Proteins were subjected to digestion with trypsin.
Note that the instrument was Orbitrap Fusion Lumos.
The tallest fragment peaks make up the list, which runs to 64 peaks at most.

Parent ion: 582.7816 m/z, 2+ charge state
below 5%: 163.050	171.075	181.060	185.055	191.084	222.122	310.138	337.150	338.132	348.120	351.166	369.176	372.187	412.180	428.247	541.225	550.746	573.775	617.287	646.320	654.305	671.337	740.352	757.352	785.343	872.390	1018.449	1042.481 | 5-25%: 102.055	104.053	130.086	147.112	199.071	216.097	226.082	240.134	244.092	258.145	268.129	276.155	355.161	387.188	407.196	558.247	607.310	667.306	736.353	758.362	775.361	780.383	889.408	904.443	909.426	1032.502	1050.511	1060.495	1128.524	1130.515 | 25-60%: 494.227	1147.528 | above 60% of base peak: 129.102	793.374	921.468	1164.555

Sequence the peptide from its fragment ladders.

Precursor: m/z 582.7816; charge: 2+; neutral mass: 1163.549 Da.

The y series goes from the C-terminus, and its starting value is water plus a proton (19.018):
y1 147.112: +128.094 = K
y2 276.155: +129.043 = E
y3 407.196: +131.041 = M
y4 494.227: +87.031 = S
y5 607.310: +113.083 = L/I
y6 736.353: +129.043 = E
y7 793.374: +57.021 = G
y8 921.468: +128.094 = K
y9 1050.511: +129.043 = E
Last y ion to MH+: 114.04 = N

We read the b series from the N-terminus, starting from a proton (1.007):
b2 244.092: +243.085 = a gap that may be D + Q, or E + N, or G + W (this step gives no order)
b3 372.187: +128.095 = K
b 558.247: +186.060 = a gap that may be W, or A + D, or E + G (this step gives no order)
b 671.337: +113.090 = L/I
b 758.362: +87.025 = S
b 889.408: +131.046 = M
b 1018.449: +129.041 = E
Interval from the last b ion to the full peptide (MH+ less H2O): 128.10 = K

NEKGEISMEK, calculated mass 1163.549 Da, is the peptide that was matched. Telling L from I takes more than these masses.

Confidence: 99%
Fragment assignments: y7 (793.37) | y8 (921.47) | prec (1164.56) | y1-18 (129.10) | y4 (494.23) | a2 (216.10) | y1 (147.11) | y2-18 (258.15) | y9-18 (1032.50) | y8-17 (904.44) | y9 (1050.51) | y5 (607.31) | y1-17 (130.09) | b2 (244.09) | y7-18 (775.36) | y3 (407.20) | y2 (276.16) | imm(E) (102.06) | b2-18 (226.08) | y6 (736.35) | b8 (889.41) | b7 (758.36) | b5 (558.25) | imm(M) (104.05) | int. GEIS (387.19) | b3-17 (355.16) | b6 (671.34) | b9 (1018.45) | b7-18 (740.35) | int. SME (348.12) | b3 (372.19) | prec-18(2+) (573.78) | int. KGEI (428.25) | b6-17 (654.31) | b5-17 (541.23) | b4-17 (412.18)